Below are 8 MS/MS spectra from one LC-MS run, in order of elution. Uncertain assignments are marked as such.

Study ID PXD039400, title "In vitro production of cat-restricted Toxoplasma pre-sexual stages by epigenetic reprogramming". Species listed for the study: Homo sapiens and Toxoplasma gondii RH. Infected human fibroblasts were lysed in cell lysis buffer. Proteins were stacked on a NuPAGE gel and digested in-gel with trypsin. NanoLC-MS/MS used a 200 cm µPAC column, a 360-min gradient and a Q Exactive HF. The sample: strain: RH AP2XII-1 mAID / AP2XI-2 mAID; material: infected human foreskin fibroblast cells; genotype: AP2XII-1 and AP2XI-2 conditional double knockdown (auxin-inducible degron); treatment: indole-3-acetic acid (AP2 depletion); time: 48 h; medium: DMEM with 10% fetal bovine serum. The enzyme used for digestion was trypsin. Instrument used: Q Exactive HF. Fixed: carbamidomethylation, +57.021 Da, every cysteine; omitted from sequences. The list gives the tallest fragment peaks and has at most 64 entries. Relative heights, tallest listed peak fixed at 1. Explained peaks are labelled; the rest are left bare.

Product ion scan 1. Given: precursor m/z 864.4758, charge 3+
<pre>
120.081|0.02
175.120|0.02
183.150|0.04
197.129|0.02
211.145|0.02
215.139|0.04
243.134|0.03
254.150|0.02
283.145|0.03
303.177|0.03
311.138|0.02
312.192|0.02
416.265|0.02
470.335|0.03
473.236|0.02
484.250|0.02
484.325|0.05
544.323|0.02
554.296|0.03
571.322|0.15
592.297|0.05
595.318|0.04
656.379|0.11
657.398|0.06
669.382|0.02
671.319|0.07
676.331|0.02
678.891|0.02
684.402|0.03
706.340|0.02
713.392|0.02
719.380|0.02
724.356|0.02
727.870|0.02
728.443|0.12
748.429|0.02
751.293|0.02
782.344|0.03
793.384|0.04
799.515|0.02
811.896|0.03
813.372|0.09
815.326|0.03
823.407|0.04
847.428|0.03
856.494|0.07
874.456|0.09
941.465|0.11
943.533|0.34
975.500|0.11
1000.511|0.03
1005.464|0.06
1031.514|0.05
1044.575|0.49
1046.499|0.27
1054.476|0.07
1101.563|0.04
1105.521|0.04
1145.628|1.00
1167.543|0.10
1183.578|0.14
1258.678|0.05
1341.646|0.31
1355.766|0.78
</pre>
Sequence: no peptide assigned

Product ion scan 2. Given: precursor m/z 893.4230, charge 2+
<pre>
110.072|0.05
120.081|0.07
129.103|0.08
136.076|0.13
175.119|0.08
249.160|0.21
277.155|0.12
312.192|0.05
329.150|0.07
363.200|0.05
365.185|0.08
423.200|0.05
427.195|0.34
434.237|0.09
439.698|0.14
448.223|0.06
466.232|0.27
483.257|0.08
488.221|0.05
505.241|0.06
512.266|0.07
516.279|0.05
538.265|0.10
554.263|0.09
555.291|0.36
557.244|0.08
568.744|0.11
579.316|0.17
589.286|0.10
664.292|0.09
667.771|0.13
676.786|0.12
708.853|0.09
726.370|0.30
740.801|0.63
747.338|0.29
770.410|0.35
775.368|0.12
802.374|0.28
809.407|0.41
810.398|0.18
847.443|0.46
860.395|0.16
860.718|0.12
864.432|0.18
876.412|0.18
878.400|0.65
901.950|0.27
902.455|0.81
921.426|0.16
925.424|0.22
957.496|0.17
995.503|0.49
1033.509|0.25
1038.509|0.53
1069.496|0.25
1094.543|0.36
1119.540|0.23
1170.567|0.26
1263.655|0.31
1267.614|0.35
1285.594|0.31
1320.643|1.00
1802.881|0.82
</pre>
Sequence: unknown

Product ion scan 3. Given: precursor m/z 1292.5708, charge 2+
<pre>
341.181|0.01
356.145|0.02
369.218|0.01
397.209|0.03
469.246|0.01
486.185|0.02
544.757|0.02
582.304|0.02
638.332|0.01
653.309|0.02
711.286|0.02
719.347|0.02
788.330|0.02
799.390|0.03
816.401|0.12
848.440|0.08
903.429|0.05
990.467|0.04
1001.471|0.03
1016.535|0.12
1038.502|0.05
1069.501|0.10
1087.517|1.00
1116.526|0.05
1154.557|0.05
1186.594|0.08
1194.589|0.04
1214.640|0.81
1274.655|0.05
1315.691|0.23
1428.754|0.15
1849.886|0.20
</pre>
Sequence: no peptide assigned

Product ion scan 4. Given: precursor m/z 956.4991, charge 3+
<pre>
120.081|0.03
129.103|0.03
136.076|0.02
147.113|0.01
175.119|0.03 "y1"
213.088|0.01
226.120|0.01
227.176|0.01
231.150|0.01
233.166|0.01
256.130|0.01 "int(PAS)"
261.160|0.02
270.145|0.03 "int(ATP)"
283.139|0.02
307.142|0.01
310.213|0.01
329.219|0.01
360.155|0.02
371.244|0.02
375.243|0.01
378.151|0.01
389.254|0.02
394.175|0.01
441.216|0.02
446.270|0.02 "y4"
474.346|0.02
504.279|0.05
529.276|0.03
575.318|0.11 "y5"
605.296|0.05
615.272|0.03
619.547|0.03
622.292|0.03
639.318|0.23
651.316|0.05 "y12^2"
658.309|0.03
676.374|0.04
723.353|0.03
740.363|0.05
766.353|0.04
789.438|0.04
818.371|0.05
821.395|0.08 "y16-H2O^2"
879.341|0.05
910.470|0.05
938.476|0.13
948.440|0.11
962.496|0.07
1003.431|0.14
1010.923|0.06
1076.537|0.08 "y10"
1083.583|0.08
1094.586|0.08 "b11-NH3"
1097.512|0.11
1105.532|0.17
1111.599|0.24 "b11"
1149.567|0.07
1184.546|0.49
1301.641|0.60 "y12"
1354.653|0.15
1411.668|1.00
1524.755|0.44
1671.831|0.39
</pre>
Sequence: VRELEGGVVATPASSLPQDAESVEASLR
Confidence in the match: weak
Likely interfering peptide: KLFIGGLSFETTDESLR [z=2] - b3 389.25, y4 504.28, y9 1097.51, y10 1184.55, y12 1354.65, y13 1411.67, y14 1524.76, y15 1671.83

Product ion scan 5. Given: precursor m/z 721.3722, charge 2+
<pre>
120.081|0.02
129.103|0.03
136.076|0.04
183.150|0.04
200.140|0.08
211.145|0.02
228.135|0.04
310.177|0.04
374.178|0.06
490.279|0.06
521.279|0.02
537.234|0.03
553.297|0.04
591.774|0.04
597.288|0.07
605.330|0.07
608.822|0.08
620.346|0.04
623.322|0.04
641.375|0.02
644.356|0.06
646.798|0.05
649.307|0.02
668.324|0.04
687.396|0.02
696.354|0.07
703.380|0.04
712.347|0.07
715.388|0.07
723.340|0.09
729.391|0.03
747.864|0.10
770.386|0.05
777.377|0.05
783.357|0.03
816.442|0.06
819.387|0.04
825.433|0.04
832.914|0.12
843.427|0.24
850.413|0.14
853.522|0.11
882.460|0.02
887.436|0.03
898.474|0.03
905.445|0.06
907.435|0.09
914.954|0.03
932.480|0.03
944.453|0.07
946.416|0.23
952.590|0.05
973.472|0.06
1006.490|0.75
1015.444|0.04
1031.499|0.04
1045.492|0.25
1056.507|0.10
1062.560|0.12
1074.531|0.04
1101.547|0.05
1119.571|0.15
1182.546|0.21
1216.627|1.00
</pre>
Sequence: no confident match

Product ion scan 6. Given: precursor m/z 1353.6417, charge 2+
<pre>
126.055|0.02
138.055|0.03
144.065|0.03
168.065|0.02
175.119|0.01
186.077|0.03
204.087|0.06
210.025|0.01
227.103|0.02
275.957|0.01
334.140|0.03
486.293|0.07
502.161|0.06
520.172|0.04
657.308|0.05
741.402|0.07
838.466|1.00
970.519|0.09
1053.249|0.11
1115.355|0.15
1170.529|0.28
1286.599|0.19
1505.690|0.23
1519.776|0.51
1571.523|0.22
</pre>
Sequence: none found

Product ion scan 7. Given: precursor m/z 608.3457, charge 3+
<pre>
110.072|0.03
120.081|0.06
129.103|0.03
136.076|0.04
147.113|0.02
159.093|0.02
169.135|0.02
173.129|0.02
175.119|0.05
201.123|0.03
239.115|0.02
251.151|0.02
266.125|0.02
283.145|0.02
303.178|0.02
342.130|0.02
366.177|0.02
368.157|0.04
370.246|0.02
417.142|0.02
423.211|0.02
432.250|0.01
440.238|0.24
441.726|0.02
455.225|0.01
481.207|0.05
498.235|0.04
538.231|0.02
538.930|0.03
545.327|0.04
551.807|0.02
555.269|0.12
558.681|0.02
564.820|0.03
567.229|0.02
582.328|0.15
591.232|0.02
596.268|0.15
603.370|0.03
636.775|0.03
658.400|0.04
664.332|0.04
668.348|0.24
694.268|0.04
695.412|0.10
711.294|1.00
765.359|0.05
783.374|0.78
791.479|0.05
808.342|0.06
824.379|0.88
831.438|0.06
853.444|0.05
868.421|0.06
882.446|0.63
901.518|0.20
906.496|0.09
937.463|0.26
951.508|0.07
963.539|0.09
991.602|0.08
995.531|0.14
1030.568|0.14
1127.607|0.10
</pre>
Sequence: no peptide assigned

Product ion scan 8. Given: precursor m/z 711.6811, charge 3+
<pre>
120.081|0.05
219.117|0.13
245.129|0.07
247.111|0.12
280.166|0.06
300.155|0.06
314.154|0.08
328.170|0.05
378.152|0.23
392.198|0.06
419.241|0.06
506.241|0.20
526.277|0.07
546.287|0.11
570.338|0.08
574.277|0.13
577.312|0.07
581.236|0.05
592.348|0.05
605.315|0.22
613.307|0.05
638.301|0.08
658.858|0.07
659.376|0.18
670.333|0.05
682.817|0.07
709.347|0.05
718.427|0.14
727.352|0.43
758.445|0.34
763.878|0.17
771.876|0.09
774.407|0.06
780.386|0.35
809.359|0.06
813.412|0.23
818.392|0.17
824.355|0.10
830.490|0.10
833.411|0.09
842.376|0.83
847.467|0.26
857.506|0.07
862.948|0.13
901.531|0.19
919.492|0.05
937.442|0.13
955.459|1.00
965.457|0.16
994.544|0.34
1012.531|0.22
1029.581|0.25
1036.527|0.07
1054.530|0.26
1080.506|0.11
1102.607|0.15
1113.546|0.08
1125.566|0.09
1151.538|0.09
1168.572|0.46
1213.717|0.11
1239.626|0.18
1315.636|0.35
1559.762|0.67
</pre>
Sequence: not identified